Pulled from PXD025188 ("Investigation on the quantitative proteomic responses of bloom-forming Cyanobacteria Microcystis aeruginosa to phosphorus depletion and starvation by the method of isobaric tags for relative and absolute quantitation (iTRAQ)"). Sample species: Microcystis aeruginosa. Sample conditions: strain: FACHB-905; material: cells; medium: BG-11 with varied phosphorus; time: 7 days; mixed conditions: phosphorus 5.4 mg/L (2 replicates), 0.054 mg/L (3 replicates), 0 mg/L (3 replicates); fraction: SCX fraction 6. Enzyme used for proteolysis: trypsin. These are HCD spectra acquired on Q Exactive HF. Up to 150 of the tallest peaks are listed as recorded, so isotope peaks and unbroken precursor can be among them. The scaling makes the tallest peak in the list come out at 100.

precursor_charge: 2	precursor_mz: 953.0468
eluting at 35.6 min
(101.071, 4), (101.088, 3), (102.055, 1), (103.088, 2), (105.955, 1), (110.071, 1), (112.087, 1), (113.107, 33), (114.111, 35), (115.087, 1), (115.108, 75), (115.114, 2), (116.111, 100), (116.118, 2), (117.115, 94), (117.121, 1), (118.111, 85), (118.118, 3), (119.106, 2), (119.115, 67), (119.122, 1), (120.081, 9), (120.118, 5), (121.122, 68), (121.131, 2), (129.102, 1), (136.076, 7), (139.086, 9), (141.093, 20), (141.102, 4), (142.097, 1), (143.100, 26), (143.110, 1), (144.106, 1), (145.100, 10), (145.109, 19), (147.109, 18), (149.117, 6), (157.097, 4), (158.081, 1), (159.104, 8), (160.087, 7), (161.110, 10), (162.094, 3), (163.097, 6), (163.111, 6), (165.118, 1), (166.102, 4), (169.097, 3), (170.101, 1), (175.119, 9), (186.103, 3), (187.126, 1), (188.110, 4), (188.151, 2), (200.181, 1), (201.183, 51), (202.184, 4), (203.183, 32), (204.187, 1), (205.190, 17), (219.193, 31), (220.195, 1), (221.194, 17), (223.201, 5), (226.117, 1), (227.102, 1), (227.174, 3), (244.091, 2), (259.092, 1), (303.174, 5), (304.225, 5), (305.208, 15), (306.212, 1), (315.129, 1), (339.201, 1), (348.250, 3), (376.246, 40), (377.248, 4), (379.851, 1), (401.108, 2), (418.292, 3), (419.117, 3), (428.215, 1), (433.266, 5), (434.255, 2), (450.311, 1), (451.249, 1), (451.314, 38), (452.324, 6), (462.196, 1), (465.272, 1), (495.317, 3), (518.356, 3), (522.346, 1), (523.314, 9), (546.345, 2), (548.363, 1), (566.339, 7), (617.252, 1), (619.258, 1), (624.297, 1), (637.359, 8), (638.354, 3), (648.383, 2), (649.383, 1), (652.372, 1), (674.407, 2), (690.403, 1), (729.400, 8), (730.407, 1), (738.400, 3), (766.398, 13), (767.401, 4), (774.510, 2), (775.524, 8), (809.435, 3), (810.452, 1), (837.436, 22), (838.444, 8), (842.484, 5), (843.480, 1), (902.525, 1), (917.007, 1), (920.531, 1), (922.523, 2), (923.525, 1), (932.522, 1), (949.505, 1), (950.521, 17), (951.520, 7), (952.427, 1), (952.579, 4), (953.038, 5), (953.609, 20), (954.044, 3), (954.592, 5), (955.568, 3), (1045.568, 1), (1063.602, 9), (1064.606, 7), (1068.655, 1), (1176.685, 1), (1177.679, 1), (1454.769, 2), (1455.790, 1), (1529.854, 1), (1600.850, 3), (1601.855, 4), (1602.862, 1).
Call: [+304.2054]-AFNEAIIIYDK[+304.2054] (very high)
Monoisotopic mass: 1904.0869 Da
Precursor mass error: -4.1 ppm
Intensity explained: 62%
Backbone bonds with an ion: 10 of 10
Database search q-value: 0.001
Protein match: Uncharacterized protein (MAE_58990, B0JJ13)
Organism: Microcystis aeruginosa
Precursor neutral mass: 1904.079 Da
Order taken from the database: none
Assignments: 451.31 y1, 566.34 y2, 729.40 y3, 842.48 y4, 955.57 y5, 1068.66 y6, 1529.85 y10, 376.25 b1, 523.31 b2, 637.36 b3, 766.40 b4, 837.44 b5, 950.52 b6, 1063.60 b7, 1176.69 b8, 1454.77 b10, 348.25 a1, 495.32 a2, 738.40 a4, 809.44 a5, 922.52 a6, 953.04 parent^2+, 315.13 internal NEA, 462.20 internal FNEA, 102.06 immonium E, 136.08 immonium Y, 305.21 tag ion, 113.11 reporter, 114.11 reporter, 115.11 reporter, 115.11 reporter, 116.11 reporter, 116.12 reporter, 117.12 reporter, 117.12 reporter, 118.11 reporter, 118.12 reporter, 119.11 reporter, 119.12 reporter, 119.12 reporter, 120.12 reporter, 121.12 reporter, 306.21 tag ion isotope, 377.25 b1 isotope, 730.41 y3 isotope, 767.40 b4 isotope, 838.44 b5 isotope, 923.53 a6 isotope, 951.52 b6 isotope, 1064.61 b7 isotope, 1177.68 b8 isotope